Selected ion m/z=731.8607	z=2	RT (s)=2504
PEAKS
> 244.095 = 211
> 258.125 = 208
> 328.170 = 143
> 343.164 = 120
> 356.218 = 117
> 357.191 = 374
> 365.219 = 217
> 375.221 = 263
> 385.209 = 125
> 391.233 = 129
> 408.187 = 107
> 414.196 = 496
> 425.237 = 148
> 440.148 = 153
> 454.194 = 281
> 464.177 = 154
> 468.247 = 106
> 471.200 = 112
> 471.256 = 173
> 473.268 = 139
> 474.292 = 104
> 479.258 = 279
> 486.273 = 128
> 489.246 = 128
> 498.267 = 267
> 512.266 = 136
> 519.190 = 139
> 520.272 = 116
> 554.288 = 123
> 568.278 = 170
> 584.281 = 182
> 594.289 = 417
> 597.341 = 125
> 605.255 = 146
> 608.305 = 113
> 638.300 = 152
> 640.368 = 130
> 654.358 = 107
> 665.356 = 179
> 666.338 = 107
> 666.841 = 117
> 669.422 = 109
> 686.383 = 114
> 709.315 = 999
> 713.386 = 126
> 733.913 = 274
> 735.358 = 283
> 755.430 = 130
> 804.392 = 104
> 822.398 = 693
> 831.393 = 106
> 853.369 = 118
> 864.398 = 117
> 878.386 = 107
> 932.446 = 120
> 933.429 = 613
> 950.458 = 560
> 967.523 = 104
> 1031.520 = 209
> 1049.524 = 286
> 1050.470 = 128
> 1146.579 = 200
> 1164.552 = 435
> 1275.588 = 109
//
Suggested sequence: GLQDVQIN[Deamidated]DNFAK (high)
Mods: deamidation on N8 | Calculated monoisotopic mass: 1461.7100 Da | Precursor error: -2.1 ppm | Share of listed intensity explained: 45% | Bonds covered: 8 of 12 | Neutral mass: 1461.707 Da | Order not fixed by the main ion series: G1-Q3, F11-K13
Annotated peaks: 244.095 is QD internal; 365.219 is y_3; 414.196 is b_4; 479.258 is y_4; 594.289 is y_5; 638.300 is y_11-NH3++; 709.315 is y_6; 804.392 is y_7-H2O; 822.398 is y_7; 932.446 is y_8-H2O; 933.429 is y_8-NH3; 950.458 is y_8; 1031.520 is y_9-H2O; 1049.524 is y_9; 1164.552 is y_10; 1275.588 is y_11-NH3

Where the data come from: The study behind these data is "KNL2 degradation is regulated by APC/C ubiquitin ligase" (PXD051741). The material is from Arabidopsis thaliana. Sample conditions: extract: IgG bead affinity purification, in-gel tryptic digest. The peptides result from digestion with trypsin. Data were collected on maXis.